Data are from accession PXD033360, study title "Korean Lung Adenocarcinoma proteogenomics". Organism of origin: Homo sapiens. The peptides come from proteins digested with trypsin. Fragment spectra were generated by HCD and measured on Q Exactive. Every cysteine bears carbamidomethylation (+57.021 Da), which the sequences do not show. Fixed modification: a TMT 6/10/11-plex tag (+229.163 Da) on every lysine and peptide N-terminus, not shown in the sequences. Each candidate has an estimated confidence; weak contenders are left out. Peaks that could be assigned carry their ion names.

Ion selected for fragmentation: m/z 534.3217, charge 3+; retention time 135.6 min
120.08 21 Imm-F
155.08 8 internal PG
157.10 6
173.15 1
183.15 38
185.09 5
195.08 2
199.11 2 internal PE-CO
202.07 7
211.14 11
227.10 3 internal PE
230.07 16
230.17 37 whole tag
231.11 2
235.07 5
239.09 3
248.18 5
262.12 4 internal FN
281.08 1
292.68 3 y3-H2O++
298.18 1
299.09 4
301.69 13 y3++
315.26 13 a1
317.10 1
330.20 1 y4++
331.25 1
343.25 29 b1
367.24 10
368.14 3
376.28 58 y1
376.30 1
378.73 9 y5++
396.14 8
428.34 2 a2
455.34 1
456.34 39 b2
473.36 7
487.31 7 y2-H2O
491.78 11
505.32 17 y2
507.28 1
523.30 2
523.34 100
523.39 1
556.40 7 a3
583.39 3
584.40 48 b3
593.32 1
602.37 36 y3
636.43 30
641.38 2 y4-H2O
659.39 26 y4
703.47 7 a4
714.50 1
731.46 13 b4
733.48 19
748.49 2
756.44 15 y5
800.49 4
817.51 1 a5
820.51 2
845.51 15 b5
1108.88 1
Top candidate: IIQFNPGPEK
How sure: firm, 99%
PTMs: only the fixed ones
Mass error: +2.6 ppm
Matched intensity: 58%
Bonds covered: 9 of 9
Source protein: Glucosamine-6-phosphate deaminase 1 (GNPDA1, P46926)
Residues: 24-33
Organism: Homo sapiens
Observed mass: 1599.943 Da